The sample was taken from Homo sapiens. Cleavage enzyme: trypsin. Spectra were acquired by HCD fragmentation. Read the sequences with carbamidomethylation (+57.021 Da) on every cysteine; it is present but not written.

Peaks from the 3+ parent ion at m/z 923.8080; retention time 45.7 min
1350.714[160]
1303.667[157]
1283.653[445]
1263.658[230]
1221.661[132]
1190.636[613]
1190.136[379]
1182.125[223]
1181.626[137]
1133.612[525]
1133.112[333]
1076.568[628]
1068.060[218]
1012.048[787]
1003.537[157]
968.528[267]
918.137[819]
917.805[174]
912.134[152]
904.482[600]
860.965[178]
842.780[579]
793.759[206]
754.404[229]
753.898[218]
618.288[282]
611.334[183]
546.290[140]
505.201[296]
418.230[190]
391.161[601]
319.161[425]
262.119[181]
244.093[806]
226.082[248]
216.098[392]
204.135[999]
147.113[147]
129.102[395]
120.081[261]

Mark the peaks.
147.113  y1
204.135  y2
319.161  y3
418.230  y4
546.290  y5
1221.661  y11
611.334  y11^2
1350.714  y12
753.898  y14^2
860.965  y16^2
904.482  y17^2
968.528  y18^2
1012.048  y19^2
1076.568  y20^2
1133.112  y21^2
1190.136  y22^2
793.759  y22^3
1263.658  y23^2
842.780  y23^3
244.093  b2
391.161  b3
505.201  b4
618.288  b5
1283.653  b23^2
129.102  y1-H2O
1068.060  y20-NH3^2
1181.626  y22-NH3^2
226.082  b2-H2O
216.098  a2
917.805  prec-H2O^3
918.137  prec-NH3^3
262.119  internal FN
120.081  imm(F)
754.404  y14^2 13C
1133.612  y21^2 13C
1182.125  y22-NH3^2 13C
1190.636  y22^2 13C

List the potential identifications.
NEFNLESKSTIGVEFATRSIQVDGK
Posterior probability: 99%